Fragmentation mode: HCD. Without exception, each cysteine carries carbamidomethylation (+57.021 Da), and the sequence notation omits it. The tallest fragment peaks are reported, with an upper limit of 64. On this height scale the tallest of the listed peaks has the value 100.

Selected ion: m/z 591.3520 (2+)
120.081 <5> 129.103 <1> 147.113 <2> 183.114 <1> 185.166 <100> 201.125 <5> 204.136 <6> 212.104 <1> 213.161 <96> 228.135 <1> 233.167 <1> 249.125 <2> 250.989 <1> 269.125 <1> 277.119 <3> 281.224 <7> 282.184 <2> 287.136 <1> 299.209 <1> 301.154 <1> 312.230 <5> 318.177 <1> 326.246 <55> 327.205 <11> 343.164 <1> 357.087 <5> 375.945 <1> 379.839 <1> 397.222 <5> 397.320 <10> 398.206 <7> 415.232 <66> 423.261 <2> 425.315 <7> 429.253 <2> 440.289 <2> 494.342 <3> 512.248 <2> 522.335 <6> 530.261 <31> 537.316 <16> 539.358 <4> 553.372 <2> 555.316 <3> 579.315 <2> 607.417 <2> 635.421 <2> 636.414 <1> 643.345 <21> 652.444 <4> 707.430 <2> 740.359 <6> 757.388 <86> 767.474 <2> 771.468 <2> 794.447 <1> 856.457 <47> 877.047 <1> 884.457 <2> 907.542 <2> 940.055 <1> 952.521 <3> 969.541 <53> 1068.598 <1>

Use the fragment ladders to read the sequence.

The precursor ion (m/z 591.3520, charge 2+) has a neutral mass of 1180.689 Da.

The y ladder begins at 19.018 (water plus a proton) and is read from the C-terminus:
y1 147.113: +128.095 = K
y2 204.136: +57.023 = G
y3 318.177: +114.041 = N
y4 415.232: +97.055 = P
y5 530.261: +115.029 = D
y6 643.345: +113.084 = L/I
y7 757.388: +114.043 = N
y8 856.457: +99.069 = V
y9 969.541: +113.084 = L/I
Delta mass, final y ion to intact peptide (MH+): 212.16 = a gap that fits L/I + V (order open)

Series: b; read from: N-terminus; start: a proton (1.007):
b2 213.161: +212.154 = a gap that fits L/I + V (order open)
b3 326.246: +113.085 = L/I
b4 425.315: +99.069 = V
b5 539.358: +114.043 = N
b6 652.444: +113.086 = L/I
b7 767.474: +115.030 = D

That gives <gap 212.154>LVNLDPNGK; these steps do not settle the rest. Any L could be I.

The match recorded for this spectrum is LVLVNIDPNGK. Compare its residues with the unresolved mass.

LV weighs 212.152, for the gap of 212.154.
Whole peptide: calculated 1180.682 Da, measured 1180.689.

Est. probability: 99%
Peak identities: 129.103 y1-H2O | 147.113 y1 | 185.166 a2 | 204.136 y2 | 212.104 int. PN | 213.161 b2 | 228.135 int. NI | 269.125 int. PNG | 301.154 y3-NH3 | 312.230 int. VLV | 318.177 y3 | 326.246 b3 | 327.205 int. LVN | 343.164 int. NID | 397.222 y4-H2O | 397.320 a4 | 398.206 y4-NH3 | 415.232 y4 | 425.315 b4 | 440.289 int. LVNI | 512.248 y5-H2O | 522.335 b5-NH3 | 530.261 y5 | 539.358 b5 | 635.421 b6-NH3 | 643.345 y6 | 652.444 b6 | 740.359 y7-NH3 | 757.388 y7 | 767.474 b7 | 856.457 y8 | 952.521 y9-NH3 | 969.541 y9